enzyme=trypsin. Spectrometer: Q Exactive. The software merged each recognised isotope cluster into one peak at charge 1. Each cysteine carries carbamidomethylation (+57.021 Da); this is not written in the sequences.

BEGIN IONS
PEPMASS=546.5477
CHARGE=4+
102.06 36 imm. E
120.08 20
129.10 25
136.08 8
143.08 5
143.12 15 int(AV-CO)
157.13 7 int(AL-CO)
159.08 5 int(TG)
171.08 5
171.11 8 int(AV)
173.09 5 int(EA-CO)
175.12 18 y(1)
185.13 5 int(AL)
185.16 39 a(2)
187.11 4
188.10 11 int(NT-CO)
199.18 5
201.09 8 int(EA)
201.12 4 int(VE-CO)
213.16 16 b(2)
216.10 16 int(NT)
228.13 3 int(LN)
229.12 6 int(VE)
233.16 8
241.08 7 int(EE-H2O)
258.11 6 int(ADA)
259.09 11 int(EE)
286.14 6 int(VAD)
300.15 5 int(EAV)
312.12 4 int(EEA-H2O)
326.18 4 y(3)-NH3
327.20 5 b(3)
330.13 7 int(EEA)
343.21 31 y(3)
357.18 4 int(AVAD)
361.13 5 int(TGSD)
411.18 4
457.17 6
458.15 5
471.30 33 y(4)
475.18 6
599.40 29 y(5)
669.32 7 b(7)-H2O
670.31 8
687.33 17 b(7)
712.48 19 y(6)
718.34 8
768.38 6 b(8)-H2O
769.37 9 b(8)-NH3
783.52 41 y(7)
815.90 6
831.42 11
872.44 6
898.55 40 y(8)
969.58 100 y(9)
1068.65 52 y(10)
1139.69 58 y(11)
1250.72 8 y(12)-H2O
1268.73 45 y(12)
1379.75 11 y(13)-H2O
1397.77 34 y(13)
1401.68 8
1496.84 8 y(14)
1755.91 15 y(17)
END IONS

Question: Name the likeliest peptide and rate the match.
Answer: {"VLNTGSDVEEAVADALKKPAR": "99%"}